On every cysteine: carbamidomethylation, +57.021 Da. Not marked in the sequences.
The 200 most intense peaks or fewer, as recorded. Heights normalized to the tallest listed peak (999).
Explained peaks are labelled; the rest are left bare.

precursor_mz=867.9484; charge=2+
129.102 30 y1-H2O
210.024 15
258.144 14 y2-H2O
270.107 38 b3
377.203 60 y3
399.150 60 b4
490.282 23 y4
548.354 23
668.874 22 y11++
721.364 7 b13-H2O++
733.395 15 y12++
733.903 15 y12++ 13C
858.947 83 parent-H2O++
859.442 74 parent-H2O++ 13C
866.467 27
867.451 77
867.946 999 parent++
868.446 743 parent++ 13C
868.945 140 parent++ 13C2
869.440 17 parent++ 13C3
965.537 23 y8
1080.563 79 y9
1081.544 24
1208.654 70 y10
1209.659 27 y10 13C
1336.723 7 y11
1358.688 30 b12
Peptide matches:
  GPDEKKDVTFQLTEK (prob. 99%)
Calculated monoisotopic mass: 1733.8836 Da
Protein's organism: Pseudomonas putida
Precursor neutral mass: 1733.882 Da

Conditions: Taxonomy: Pseudomonas putida KT2440. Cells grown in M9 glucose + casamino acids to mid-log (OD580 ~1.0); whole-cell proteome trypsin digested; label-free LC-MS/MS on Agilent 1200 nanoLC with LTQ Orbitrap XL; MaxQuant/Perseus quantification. Sample conditions: strain: PaW85 (KT2440 isogenic); material: whole cells; genotype: wild type; medium: M9 glucose + casamino acids; time: mid-log phase. Cleaved with trypsin. The experiment used LTQ Orbitrap XL as its mass spectrometer.